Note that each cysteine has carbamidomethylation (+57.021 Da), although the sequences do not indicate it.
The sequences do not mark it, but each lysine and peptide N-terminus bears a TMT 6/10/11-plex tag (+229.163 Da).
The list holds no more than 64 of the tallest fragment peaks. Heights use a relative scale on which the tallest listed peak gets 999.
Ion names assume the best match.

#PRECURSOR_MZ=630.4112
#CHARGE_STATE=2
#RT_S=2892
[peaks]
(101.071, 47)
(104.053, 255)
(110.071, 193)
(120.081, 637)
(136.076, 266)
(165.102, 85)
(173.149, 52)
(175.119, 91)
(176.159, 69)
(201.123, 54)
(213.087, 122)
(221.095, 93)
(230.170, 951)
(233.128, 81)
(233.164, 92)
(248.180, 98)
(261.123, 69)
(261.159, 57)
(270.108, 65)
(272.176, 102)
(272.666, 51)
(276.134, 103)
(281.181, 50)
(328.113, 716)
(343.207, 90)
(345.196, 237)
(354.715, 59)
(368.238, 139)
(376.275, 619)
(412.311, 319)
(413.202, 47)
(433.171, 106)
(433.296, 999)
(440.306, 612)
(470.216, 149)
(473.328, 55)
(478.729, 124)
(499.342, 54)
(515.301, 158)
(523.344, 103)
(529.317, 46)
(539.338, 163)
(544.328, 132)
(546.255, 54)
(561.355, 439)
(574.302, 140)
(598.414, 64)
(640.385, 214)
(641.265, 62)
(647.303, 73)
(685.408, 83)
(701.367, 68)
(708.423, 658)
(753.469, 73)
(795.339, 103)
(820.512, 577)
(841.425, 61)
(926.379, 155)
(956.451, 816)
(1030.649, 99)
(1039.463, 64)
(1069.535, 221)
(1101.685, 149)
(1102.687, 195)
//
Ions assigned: 376.275 is y1, 523.344 is y2, 820.512 is y5, 440.306 is b2, 412.311 is a2, 120.081 is imm. F, 230.170 is whole tag
Peptide call: PIPSIFK
Confidence in the match: 0.80
Competing matches: none
Precursor neutral mass: 1258.808 Da

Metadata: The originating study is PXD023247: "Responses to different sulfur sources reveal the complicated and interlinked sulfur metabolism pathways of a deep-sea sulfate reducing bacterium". Sampled organism(s): Oceanidesulfovibrio marinus. The sample: run type: fraction series; strain: CS1; material: cells. Protease for the digest: trypsin. The peptide ions were fragmented by HCD; the mass spectrometer was Q Exactive Plus.